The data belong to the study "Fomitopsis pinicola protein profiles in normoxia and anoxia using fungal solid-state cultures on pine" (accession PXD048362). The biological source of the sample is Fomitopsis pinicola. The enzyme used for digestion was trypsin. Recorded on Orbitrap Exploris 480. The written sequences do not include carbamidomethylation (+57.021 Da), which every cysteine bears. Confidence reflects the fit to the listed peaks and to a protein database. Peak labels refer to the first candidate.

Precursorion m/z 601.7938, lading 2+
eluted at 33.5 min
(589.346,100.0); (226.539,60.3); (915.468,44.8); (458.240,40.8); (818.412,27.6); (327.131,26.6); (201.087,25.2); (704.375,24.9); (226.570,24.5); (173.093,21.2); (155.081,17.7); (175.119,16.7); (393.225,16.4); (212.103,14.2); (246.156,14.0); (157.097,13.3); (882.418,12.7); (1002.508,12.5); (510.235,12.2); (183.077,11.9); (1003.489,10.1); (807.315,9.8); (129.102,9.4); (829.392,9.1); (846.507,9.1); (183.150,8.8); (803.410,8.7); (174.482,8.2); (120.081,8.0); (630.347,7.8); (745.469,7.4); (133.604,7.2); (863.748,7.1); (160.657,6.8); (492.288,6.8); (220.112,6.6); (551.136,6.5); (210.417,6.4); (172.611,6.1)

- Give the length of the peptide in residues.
  11 residues in total.

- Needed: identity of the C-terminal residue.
  Arginine (R).

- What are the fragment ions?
  120.081 is imm. F, 173.093 is a2, 175.119 is y1, 183.077 is b2-H2O, 201.087 is b2, 212.103 is internal-PN, 246.156 is y2, 327.131 is internal-PND, 393.225 is y3, 458.240 is y8 2+, 492.288 is y4, 589.346 is y5, 704.375 is y6, 818.412 is y7, 915.468 is y8, 1002.508 is y9

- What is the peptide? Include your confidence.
  EASPNDPVFAR, probability 0.99